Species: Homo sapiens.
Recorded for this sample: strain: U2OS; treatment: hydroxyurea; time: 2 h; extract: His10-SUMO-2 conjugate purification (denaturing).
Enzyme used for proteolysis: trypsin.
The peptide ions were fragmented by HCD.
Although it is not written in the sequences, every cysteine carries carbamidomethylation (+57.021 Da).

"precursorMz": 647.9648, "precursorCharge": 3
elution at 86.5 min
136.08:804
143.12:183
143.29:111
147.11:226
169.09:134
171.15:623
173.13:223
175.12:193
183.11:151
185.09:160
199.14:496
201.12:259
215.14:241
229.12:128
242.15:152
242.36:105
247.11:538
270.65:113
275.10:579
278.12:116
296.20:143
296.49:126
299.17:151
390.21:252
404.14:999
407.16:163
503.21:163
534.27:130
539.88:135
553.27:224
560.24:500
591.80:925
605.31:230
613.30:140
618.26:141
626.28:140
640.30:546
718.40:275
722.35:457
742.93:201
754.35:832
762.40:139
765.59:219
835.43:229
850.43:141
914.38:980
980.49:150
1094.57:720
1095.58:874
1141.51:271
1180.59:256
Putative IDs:
1. (pyro)-QYEVGLQNLCNSYQSR: 0.99
Calculated monoisotopic mass: 1940.8687 Da | Explained intensity: 47% | Bonds covered: 11 of 15 | Protein's organism: Homo sapiens | Measured neutral mass: 1940.873 Da | Order not shown by the fragments: Q1-Y2, L6-Q7, N8-L9, Q14-S15
Annotated peaks:
- b3, 404.14
- y7, 914.38
- y6, 754.35
- Imm-Y, 136.08
- b2, 275.10
- y5, 640.30
- a2, 247.11
- b5, 560.24
- y9, 1141.51
- internal EV-CO, 201.12
- y3, 390.21
- y4, 553.27
- y1, 175.12
- b4, 503.21
- internal LQ, 242.15
- internal GLQ, 299.17
- y10-H2O++, 626.28
- internal EV, 229.12